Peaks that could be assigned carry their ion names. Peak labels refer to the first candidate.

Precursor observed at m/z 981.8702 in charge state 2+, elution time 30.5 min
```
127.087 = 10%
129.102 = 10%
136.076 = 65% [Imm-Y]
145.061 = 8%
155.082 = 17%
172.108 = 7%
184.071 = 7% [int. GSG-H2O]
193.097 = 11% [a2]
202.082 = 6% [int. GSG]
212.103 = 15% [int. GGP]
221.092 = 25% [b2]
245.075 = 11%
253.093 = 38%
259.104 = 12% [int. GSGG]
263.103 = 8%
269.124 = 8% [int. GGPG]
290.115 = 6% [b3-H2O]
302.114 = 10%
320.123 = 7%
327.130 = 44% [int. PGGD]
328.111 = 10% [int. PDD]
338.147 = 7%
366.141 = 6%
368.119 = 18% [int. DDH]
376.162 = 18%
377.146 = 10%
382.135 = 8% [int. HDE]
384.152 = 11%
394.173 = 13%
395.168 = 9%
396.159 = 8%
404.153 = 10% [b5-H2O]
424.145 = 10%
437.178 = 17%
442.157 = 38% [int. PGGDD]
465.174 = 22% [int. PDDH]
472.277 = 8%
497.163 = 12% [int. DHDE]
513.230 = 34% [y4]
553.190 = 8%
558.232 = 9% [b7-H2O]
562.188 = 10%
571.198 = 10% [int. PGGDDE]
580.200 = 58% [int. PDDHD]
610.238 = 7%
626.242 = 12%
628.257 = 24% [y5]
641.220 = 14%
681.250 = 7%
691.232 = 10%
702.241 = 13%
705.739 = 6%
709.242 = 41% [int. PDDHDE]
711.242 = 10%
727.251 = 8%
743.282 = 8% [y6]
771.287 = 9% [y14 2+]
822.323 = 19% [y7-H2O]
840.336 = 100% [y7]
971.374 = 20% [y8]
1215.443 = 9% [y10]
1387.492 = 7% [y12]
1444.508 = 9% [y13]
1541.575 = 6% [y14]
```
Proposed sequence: YGSGGPGGDDEMPDDHDEL
ID confidence: almost certain, 99%
Other contenders: none
PTMs: none
Monoisotopic mass: 1961.7221 Da
Precursor mass error: +1.9 ppm
Share of listed intensity explained: 66%
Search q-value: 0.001
Protein match: Endoplasmic reticulum chaperone BIP (AA0117_g6657, A0A177D9G3)
Measured neutral mass: 1961.726 Da

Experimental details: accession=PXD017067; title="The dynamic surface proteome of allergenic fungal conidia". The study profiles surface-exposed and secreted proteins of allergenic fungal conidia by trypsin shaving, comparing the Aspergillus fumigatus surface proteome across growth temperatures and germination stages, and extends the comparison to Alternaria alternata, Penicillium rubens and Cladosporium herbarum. Experimental condition: organism: Alternaria alternata; material: resting conidia. The proteins were cleaved with trypsin. Acquired on Q Exactive.